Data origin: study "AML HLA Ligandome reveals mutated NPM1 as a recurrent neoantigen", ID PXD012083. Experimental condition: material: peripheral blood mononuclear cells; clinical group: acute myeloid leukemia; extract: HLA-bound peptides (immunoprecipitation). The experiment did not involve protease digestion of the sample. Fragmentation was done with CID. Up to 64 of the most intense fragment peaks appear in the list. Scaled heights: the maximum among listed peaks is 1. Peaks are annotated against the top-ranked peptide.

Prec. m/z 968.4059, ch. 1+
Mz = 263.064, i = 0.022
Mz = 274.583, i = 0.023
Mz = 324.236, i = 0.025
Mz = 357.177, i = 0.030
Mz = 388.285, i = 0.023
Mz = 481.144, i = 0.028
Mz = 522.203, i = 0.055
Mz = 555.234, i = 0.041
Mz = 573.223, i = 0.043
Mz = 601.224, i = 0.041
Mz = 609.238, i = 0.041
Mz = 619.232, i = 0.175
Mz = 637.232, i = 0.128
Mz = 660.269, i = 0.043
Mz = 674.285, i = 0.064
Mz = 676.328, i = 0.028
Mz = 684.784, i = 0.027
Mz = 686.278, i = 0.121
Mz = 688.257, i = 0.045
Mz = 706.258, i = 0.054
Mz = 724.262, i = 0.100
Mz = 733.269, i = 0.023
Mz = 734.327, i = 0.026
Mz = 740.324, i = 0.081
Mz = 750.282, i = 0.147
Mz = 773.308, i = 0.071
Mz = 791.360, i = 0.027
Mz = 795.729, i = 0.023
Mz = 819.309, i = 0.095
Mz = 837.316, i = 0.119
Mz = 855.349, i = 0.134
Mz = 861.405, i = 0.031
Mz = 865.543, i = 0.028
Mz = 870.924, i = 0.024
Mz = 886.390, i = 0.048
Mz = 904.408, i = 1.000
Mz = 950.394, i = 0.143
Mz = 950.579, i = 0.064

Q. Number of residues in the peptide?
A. The peptide has 8 residues.

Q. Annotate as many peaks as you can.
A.
* 740.324 = y6
* 855.349 = y7 +D
* 357.177 = b3 +[+42.0106]-ADK
* 619.232 = b5 +M[+15.9949]D
* 750.282 = b6 +M
* 837.316 = b7 +S
* 676.328 = y6-CH4SO
* 791.360 = y7-CH4SO
* 601.224 = b5-H2O
* 686.278 = b6-CH4SO
* 773.308 = b7-CH4SO
* 819.309 = b7-H2O
* 904.408 = precursor-CH4SO
* 950.394 = precursor-H2O
* 522.203 = internal KM[+15.9949]DM

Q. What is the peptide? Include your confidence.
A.
1. [+42.0106]-ADKM[+15.9949]DMSL: 0.98

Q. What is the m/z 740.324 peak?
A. The m/z 740.324 peak is y6, meaning the last 6 residues (KMDMSL), charge 1+.